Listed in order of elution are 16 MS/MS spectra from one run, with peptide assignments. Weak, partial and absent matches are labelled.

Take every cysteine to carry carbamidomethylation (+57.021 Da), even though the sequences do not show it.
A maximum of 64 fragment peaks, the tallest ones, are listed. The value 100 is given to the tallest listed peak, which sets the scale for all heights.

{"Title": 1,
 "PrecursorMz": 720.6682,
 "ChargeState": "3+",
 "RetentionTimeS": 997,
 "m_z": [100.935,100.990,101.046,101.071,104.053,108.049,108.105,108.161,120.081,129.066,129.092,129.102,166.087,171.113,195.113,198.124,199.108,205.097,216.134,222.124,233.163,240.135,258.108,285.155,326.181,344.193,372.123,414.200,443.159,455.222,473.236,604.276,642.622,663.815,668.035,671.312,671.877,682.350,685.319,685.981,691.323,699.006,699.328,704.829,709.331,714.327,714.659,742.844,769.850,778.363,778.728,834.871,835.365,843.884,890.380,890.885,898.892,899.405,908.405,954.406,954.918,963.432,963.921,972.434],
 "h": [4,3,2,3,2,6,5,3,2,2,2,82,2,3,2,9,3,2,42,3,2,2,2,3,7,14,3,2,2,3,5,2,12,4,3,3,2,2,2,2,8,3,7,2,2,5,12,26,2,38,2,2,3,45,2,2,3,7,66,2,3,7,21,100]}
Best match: SKQEMASASSSQRGRSGSGNF picked at isotope +1
Estimated confidence: good, 90%
Competing matches: -
Calculated mass: 2157.9821 Da; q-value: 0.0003
Interpreted peaks: y1 166.09, y13^2+ 663.82, y14^2+ 699.33, y15^2+ 742.84, y16^2+ 778.36, y17^2+ 843.88, y18^2+ 908.41, y19^2+ 972.43, y20^3+ 691.32, b2 216.13, b3 344.19, b4 473.24, b5 604.28, y16-NH3^2+ 769.85, y17-H2O^2+ 834.87, y17-NH3^2+ 835.37, y18-H2O^2+ 899.41, y19-H2O^2+ 963.43, y19-NH3^2+ 963.92, b2-H2O 198.12, b2-NH3 199.11, b3-H2O 326.18, b4-H2O 455.22, b14-H2O^2+ 709.33, precursor-H2O^3+ 714.33, precursor-NH3^3+ 714.66, int. QE 258.11, Q immonium 101.07, M immonium 104.05, F immonium 120.08

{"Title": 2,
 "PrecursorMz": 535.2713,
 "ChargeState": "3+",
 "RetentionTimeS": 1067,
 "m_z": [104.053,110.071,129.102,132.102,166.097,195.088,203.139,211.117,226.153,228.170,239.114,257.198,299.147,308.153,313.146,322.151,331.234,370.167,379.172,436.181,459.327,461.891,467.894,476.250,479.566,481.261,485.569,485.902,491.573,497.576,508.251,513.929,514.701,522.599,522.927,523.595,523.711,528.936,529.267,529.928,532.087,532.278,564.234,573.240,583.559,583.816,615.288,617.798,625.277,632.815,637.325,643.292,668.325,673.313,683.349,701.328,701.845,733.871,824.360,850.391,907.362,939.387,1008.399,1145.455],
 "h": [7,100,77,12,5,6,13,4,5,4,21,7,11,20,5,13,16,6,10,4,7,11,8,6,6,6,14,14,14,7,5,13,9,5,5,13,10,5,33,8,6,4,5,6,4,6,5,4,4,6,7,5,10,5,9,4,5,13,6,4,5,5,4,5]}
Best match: HTIN[-17.0265]GHNCEVKKAL
Estimated confidence: fair, 70%
Competing matches: -
Interpreted peaks: y1 132.10, y2 203.14, y3 331.23, y4 459.33, y8^2+ 481.26, y12^2+ 683.35, y13^2+ 733.87, b2 239.11, b6 643.29, b6^2+ 322.15, b7^2+ 379.17, b9^2+ 523.71, b10^2+ 573.24, y11-H2O^2+ 617.80, b6-H2O 625.28, b6-H2O^2+ 313.15, b7-H2O^2+ 370.17, b9-H2O^2+ 514.70, b10-H2O^2+ 564.23, a2 211.12, precursor-H2O^3+ 529.27, int. GH 195.09, int. VK 228.17, int. KK 257.20, H immonium 110.07

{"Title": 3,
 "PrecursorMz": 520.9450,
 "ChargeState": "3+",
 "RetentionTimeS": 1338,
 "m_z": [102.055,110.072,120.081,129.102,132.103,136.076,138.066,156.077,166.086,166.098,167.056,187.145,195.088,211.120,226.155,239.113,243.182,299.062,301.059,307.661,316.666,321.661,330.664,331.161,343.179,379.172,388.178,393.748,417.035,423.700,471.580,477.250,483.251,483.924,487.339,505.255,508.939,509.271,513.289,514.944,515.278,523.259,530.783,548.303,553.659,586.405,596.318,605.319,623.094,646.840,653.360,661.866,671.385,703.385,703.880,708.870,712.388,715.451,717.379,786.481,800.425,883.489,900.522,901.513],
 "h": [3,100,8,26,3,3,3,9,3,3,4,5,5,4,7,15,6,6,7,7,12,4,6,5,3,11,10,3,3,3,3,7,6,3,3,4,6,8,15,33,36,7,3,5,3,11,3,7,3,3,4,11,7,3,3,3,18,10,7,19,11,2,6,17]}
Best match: HTINGHN[+0.9840]AEVRKAL
Estimated confidence: firm, 98%
Competing matches: -
Calculated mass: 1559.8168 Da; Precursor error: -2.3 ppm; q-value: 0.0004; Protein: Heterogeneous nuclear ribonucleoproteins A2/B1 (HNRNPA2B1, P22626); Taxon: Homo sapiens
Interpreted peaks: y1 132.10, y4 487.34, y5 586.41, y6 715.45, y7 786.48, y7^2+ 393.75, y8 901.51, y10^2+ 548.30, y11^2+ 605.32, y12^2+ 661.87, y13^2+ 712.39, b2 239.11, b5 523.26, b6^2+ 330.66, b7^2+ 388.18, b8^2+ 423.70, y8-H2O 883.49, y11-H2O^2+ 596.32, y12-NH3^2+ 653.36, y13-H2O^2+ 703.39, y13-NH3^2+ 703.88, b5-H2O 505.26, b6-H2O^2+ 321.66, b7-H2O^2+ 379.17, a2 211.12, precursor-H2O^3+ 514.94, precursor-NH3^3+ 515.28, int. GH 195.09, E immonium 102.06, H immonium 110.07

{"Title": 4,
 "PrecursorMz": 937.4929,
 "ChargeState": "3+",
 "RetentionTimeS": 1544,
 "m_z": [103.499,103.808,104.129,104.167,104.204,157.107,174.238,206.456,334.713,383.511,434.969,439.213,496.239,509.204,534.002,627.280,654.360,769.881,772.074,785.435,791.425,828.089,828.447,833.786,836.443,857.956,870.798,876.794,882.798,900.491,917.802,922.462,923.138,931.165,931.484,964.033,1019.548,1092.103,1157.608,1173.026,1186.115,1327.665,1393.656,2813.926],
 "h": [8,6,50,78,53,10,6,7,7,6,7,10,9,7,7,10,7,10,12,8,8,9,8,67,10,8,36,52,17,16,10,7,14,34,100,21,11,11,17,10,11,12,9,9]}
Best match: RVISSIEQKTERNEKKQQMGKEY picked at isotope +1
Estimated confidence: tentative, 60%
Competing matches: -
Interpreted peaks: y3 439.21, y4 496.24, y5 627.28, y12^2+ 769.88, b7 785.44, b16^2+ 964.03, b18^2+ 1092.10, b19^2+ 1157.61, b20^2+ 1186.12, b17-NH3^2+ 1019.55, precursor-H2O^3+ 931.17, precursor-NH3^3+ 931.48

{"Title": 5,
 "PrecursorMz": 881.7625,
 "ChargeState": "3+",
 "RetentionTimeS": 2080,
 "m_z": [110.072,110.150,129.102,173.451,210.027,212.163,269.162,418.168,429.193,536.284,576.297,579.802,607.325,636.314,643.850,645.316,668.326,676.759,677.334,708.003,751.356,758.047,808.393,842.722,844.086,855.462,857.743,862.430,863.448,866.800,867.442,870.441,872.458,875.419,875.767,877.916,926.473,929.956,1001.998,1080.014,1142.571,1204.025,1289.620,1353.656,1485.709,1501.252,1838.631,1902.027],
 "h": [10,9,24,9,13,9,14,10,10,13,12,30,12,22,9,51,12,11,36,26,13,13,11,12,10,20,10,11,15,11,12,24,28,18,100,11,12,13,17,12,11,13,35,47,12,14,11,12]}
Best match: KKERNTDQASMPDNTAAQKVCHL picked at isotope +1
Estimated confidence: firm, 99%
Competing matches: -
Calculated mass: 2641.2701 Da; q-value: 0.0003; Protein: Myosin-11 (MYH11, P35749); Taxon: Homo sapiens
Interpreted peaks: y2 269.16, y3 429.19, y7 855.46, y8 926.47, y12 1353.66, y12^2+ 677.33, b2^2+ 129.10, b7 872.46, b9^2+ 536.28, b10^2+ 579.80, b11 1289.62, b11^2+ 645.32, b13^2+ 751.36, b14^2+ 808.39, b17^2+ 929.96, y12-H2O^2+ 668.33, b11-H2O^2+ 636.31, precursor-H2O^3+ 875.42, precursor-NH3^3+ 875.77, H immonium 110.07

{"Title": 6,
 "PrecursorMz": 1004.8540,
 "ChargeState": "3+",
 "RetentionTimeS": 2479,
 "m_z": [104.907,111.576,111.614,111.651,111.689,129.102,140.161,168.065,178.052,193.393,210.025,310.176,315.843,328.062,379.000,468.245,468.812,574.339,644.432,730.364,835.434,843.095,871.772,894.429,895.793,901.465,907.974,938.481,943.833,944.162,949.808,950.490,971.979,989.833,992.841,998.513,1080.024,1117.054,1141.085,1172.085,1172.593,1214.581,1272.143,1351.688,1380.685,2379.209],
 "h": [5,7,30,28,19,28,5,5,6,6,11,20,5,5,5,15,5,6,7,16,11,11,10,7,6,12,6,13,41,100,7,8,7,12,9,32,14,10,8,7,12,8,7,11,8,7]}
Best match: KQMARDERNQSIIVSGESGAGKTVSAKY picked at isotope +2
Estimated confidence: good, 90%
Competing matches: -
Calculated mass: 3009.5302 Da; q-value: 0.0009; Protein: Unconventional myosin-Va (MYO5A, Q9Y4I1); Taxon: Homo sapiens
Interpreted peaks: y2 310.18, y4 468.25, y20^2+ 998.51, y22^2+ 1141.09, b6 730.36, b14^2+ 835.43, b17^2+ 971.98, b22^2+ 1172.09, b24^2+ 1272.14, b22^2+ isotope 1172.59

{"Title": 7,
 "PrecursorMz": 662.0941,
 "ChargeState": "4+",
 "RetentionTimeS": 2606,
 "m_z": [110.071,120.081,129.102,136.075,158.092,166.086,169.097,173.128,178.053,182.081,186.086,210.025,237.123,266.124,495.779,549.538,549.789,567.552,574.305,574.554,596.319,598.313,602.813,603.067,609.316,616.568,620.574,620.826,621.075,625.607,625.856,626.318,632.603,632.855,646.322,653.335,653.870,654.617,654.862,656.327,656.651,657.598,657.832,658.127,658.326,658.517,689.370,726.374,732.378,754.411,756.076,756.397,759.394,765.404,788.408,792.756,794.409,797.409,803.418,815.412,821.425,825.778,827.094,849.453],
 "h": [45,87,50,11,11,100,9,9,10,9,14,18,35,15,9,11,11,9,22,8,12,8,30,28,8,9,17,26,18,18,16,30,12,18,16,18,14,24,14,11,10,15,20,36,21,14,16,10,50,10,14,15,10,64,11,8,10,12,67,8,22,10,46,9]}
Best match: HQDEKKKLEDKKKSLDDEVNAF picked at isotope +1
Estimated confidence: fair, 80%
Competing matches: HQDEKKKLEDKKKSLDDEVN[+0.9840]AF - speculative, 5%
A deamidated peptide is hard to tell from a heavier isotope of the unmodified one.
Protein: Septin-6 (SEPTIN6, Q14141); Taxon: Homo sapiens
Interpreted peaks (top candidate): y1 166.09, y2 237.12, b2 266.12, b10^2+ 626.32, b12^2+ 754.41, b17^3+ 689.37, b18^3+ 732.38, b19^3+ 765.40, b20^3+ 803.42, b21^3+ 827.09, int. NA-CO 158.09, int. NA 186.09, H immonium 110.07, F immonium 120.08

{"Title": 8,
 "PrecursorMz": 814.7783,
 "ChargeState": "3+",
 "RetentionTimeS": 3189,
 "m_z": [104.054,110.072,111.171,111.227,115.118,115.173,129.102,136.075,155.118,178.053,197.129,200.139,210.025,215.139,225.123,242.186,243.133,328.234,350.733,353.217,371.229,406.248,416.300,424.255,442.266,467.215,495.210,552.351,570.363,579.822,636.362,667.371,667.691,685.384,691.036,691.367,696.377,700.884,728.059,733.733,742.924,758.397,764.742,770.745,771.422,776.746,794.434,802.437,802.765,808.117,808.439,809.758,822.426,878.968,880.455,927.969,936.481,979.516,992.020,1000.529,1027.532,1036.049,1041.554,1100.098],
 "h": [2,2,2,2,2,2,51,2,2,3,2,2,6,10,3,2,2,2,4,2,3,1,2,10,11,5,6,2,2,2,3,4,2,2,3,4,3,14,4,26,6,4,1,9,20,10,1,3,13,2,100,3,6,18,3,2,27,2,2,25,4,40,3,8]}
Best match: ELKAKDLQDELAGNSEQRKRL picked at isotope +1
Estimated confidence: firm, 99%
Competing matches: -
Calculated mass: 2440.3034 Da; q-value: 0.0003; Protein: Structural maintenance of chromosomes protein 3 (SMC3, Q9UQE7); Taxon: Homo sapiens
Interpreted peaks: y3 416.30, y5^2+ 350.73, y10^2+ 579.82, y11^2+ 636.36, y12^2+ 700.88, y13^2+ 758.40, y14^2+ 822.43, y15^2+ 878.97, y16^2+ 936.48, y17^2+ 1000.53, y18^2+ 1036.05, y18^3+ 691.04, y19^2+ 1100.10, y19^3+ 733.73, y20^3+ 771.42, b2 243.13, b3 371.23, b4 442.27, b5 570.36, b6 685.38, b9 1041.55, y3-NH3^2+ 200.14, y6-H2O^2+ 406.25, y16-NH3^2+ 927.97, y17-NH3^2+ 992.02, y18-NH3^2+ 1027.53, b2-H2O 225.12, b3-H2O 353.22, b4-H2O 424.26, b5-H2O 552.35, b6-H2O 667.37, a2 215.14, precursor-H2O^3+ 808.44, int. LK 242.19, int. KAK 328.23, y18^3+ isotope 691.37

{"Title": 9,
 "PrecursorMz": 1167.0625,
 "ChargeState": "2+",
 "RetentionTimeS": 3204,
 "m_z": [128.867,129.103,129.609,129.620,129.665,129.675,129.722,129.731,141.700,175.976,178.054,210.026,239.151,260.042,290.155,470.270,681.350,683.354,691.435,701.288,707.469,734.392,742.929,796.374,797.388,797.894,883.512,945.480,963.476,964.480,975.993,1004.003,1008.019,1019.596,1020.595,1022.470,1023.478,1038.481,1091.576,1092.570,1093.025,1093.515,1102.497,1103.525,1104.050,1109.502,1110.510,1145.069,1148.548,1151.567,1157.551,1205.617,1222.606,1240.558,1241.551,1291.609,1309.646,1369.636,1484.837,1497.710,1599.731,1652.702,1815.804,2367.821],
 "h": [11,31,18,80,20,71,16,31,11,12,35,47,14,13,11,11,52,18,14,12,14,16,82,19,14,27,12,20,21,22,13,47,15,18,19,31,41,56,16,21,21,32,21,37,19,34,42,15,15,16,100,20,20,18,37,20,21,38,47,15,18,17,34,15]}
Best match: KQFLSETEKMSPEDRAKCF picked at isotope +2
Estimated confidence: good, 90%
Competing matches: -
Calculated mass: 2330.1035 Da; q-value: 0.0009; Protein: Ubiquitin carboxyl-terminal hydrolase isozyme L1 (UCHL1, P09936); Taxon: Homo sapiens
Interpreted peaks: y5 681.35, y6 796.37, y8 1022.47, y9 1109.50, y10 1240.56, b8 963.48, b9 1091.58, b10 1222.61, b11 1309.65, b2-H2O 239.15, b8-H2O 945.48, precursor-NH3^2+ 1157.55, b8 isotope 964.48, y8 isotope 1023.48, b9 isotope 1092.57, y9 isotope 1110.51, y10 isotope 1241.55

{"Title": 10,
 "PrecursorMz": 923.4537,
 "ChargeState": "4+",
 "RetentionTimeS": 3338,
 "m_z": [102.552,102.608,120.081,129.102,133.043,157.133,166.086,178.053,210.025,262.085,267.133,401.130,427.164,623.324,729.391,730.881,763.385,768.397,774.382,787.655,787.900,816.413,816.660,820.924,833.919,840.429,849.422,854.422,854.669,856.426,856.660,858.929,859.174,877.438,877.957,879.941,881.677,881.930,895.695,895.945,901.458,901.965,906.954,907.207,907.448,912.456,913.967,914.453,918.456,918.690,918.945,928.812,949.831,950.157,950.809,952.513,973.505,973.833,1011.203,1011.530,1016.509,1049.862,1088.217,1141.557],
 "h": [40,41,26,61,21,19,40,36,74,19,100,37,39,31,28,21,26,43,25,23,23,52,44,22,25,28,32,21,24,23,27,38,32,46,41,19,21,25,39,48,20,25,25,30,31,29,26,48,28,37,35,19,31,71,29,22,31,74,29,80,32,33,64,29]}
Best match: GM[+15.9949]NDKIVIEKQGKGTADETSKSGKQSIAIDDCTF picked at isotope +3
Estimated confidence: good, 90%
Competing matches: -
Calculated mass: 3686.7768 Da; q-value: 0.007; Protein: AP-2 complex subunit mu (AP2M1, Q96CW1); Taxon: Homo sapiens
Interpreted peaks: y1 166.09, y2 267.13, y3 427.16, b7 774.38, b9 1016.51, b13^2+ 729.39, b17^2+ 901.46, b24^3+ 840.43, b27^3+ 949.83, b28^3+ 973.51, b29^3+ 1011.20, b9-CH4SO 952.51, F immonium 120.08, C(cam) immonium 133.04, b17^2+ isotope 901.97, b27^3+ isotope 950.16, b28^3+ isotope 973.83, b29^3+ isotope 1011.53

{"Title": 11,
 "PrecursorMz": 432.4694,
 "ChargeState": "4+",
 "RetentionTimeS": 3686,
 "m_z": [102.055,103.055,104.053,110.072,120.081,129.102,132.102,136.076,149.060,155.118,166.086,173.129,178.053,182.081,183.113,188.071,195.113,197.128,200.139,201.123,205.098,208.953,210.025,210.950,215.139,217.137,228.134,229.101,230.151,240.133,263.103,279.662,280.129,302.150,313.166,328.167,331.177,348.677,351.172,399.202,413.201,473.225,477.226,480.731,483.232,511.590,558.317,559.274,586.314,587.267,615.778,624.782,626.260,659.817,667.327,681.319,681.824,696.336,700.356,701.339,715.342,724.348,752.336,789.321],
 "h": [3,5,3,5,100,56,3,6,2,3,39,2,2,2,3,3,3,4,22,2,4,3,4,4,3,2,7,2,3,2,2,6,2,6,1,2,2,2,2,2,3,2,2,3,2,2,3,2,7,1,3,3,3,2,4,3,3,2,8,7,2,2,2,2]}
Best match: AKMLDHEYTTKEIF picked at isotope +1
Estimated confidence: firm, 99%
Competing matches: -
Calculated mass: 1724.8444 Da; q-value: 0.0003; Protein: DNA topoisomerase 1 (TOP1, P11387); Taxon: Homo sapiens
Interpreted peaks: y1 166.09, b2 200.14, b3 331.18, b6 696.34, b6^2+ 348.68, b7^2+ 413.20, b11^2+ 659.82, b12^2+ 724.35, b12^3+ 483.23, b2-NH3 183.11, b3-H2O 313.17, b10-NH3^2+ 587.27, b12-H2O^2+ 715.34, int. TK 230.15, E immonium 102.06, M immonium 104.05, H immonium 110.07, F immonium 120.08, Y immonium 136.08

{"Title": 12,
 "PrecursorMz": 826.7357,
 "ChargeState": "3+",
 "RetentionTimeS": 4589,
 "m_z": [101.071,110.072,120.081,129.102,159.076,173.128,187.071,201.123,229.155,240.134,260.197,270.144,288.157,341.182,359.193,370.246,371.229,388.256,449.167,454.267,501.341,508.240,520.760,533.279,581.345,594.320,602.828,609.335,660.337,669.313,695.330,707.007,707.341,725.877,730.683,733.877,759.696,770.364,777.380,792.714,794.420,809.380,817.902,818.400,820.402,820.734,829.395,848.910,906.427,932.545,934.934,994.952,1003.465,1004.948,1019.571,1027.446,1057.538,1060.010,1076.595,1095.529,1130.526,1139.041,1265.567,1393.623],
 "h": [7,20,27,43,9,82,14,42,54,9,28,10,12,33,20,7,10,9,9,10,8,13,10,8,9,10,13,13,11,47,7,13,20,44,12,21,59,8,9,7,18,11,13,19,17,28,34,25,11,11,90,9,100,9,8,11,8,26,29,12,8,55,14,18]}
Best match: TVSALHGDMDQKERDVIMREF picked at isotope +1
Estimated confidence: firm, 99%
Competing matches: -
Calculated mass: 2476.1839 Da; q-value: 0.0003; Protein: Eukaryotic initiation factor 4A-II (EIF4A2, Q14240); Taxon: Homo sapiens
Interpreted peaks: y6 794.42, y8^2+ 533.28, y11^2+ 725.88, y13^2+ 848.91, y14^2+ 906.43, y15^2+ 934.93, y16^2+ 1003.47, y17^2+ 1060.01, y18^2+ 1095.53, y18^3+ 730.68, y19^2+ 1139.04, y19^3+ 759.70, y20^3+ 792.71, b2 201.12, b3 288.16, b4 359.19, b6 609.34, b10 1027.45, y16-NH3^2+ 994.95, y19-NH3^2+ 1130.53, b3-H2O 270.14, b4-H2O 341.18, b5-H2O 454.27, a2 173.13, precursor-H2O^3+ 820.40, int. SA 159.08, int. VSAL 371.23, Q immonium 101.07, H immonium 110.07, F immonium 120.08, precursor-H2O^3+ isotope 820.73

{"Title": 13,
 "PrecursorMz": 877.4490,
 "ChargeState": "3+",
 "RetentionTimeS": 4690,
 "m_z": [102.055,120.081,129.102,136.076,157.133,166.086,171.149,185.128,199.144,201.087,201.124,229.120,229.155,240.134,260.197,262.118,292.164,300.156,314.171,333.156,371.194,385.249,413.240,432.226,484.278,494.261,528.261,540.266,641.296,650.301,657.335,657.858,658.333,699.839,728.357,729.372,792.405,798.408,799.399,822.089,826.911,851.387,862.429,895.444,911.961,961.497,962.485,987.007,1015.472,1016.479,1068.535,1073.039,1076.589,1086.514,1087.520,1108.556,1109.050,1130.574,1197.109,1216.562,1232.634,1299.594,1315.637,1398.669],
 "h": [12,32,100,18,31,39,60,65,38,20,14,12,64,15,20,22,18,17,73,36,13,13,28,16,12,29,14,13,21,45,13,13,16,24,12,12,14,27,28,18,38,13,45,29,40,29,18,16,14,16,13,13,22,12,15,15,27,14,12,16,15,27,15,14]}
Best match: LAEVASGEKKNSVVEASEAAYKEAF picked at isotope +3
Estimated confidence: fair, 75%
Competing matches: LAEVASGEKKN[+0.9840]SVVEASEAAYKEAF picked at isotope +2 - speculative, 10%
A deamidated peptide is hard to tell from a heavier isotope of the unmodified one.
Protein: 14-3-3 protein eta (YWHAH, Q04917); Taxon: Homo sapiens
Interpreted peaks (top candidate): y1 166.09, y4 494.26, y6 728.36, y7 799.40, y9 1015.47, y10 1086.51, b2 185.13, b3 314.17, b4 413.24, b5 484.28, a2 157.13, int. AEV 300.16, int. AEVA 371.19, E immonium 102.06, F immonium 120.08, Y immonium 136.08, y9 isotope 1016.48, y10 isotope 1087.52

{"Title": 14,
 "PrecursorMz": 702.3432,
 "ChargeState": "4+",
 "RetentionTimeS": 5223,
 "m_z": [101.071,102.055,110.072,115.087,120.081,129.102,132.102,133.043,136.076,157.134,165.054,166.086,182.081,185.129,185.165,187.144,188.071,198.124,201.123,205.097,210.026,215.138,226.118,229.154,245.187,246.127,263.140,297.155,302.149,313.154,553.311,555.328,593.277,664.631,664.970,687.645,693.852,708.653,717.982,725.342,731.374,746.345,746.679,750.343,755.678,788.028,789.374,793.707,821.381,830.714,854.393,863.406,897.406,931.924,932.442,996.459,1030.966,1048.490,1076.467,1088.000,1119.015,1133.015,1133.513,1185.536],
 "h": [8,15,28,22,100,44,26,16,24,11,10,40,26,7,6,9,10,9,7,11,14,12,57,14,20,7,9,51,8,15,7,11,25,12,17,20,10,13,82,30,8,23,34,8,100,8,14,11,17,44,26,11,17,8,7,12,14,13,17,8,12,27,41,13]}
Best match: RAIVDCGFEHPSEVQHECIPQAIL picked at isotope +1
Estimated confidence: firm, 99%
Competing matches: -
Calculated mass: 2804.3374 Da; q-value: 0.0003
Interpreted peaks: y1 132.10, y2 245.19, b5 555.33, b9 1048.49, b10 1185.54, b10^2+ 593.28, b15^2+ 863.41, b16^2+ 931.92, b17^2+ 996.46, b17^3+ 664.63, b18^2+ 1076.47, b18^3+ 717.98, b19^2+ 1133.02, b19^3+ 755.68, b20^3+ 788.03, b21^3+ 830.71, b22^3+ 854.39, int. AI-CO 157.13, int. AI 185.13, int. PQ-CO 198.12, int. GF 205.10, int. PQ 226.12, int. PQA 297.16, Q immonium 101.07, E immonium 102.06, H immonium 110.07, F immonium 120.08, C(cam) immonium 133.04, b17^3+ isotope 664.97, b19^2+ isotope 1133.51

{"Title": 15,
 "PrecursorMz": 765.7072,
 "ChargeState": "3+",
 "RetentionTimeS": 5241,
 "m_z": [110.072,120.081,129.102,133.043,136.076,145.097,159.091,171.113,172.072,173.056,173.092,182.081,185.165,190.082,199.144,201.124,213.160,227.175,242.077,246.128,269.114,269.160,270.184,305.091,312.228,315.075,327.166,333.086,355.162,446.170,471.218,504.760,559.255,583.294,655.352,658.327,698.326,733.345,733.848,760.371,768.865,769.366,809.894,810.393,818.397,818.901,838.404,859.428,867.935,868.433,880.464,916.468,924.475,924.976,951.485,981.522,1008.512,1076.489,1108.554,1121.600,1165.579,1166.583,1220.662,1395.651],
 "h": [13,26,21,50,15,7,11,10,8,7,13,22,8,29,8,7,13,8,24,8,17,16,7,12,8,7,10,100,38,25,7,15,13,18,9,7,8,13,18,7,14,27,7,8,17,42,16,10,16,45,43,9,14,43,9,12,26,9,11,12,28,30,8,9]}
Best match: DGCILVVAANDGPMPQTREHL picked at isotope +2
Estimated confidence: firm, 98%
Competing matches: -
Calculated mass: 2292.0991 Da; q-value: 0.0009; Protein: Elongation factor Tu, mitochondrial (TUFM, P49411); Taxon: Homo sapiens
Interpreted peaks: y2 269.16, y5 655.35, y7 880.46, y9 1108.55, y10 1165.58, y10^2+ 583.29, y13^2+ 733.35, y14^2+ 768.87, y15^2+ 818.40, y16^2+ 867.94, y17^2+ 924.48, b2 173.06, b3 333.09, b4 446.17, b5 559.26, b6 658.33, y16-NH3^2+ 859.43, b3-H2O 315.08, b14-H2O 1395.65, a3 305.09, int. LVV 312.23, int. PQT 327.17, H immonium 110.07, C(cam) immonium 133.04, y13^2+ isotope 733.85, y14^2+ isotope 769.37, y15^2+ isotope 818.90, y16^2+ isotope 868.43, y17^2+ isotope 924.98, y10 isotope 1166.58

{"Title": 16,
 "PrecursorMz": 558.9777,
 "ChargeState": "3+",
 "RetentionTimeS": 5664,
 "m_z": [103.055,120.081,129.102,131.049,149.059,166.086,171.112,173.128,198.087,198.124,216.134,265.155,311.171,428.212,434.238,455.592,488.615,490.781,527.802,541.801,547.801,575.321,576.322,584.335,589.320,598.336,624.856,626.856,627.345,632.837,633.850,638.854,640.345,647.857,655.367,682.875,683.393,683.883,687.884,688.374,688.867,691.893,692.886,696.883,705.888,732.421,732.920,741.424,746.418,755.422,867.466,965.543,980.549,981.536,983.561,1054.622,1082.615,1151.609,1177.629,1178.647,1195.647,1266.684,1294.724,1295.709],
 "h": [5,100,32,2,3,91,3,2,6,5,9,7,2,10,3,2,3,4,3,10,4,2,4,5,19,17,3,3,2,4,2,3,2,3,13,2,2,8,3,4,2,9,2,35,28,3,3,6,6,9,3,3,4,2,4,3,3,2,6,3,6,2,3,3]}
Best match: KSPN[+0.9840]GTIRNILGGTVF
Estimated confidence: good, 95%
Competing matches: -
Calculated mass: 1673.9101 Da; Precursor error: +0.7 ppm
Interpreted peaks: y1 166.09, y2 265.16, b2 216.13, b4 428.21, b10^2+ 541.80, b12^2+ 626.86, b13^2+ 655.37, b14^2+ 705.89, b15^2+ 755.42, y6-H2O 575.32, b2-H2O 198.12, b11-NH3 1178.65, b14-H2O^2+ 696.88, b15-H2O^2+ 746.42, int. LG 171.11, int. PN[+0.9840]GTIR 640.35, F immonium 120.08

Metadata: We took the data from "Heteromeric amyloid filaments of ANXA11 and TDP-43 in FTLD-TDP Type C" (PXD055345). Species: Homo sapiens. The sample was digested using chymotrypsin. Which instrument and fragmentation? Q Exactive Plus and HCD.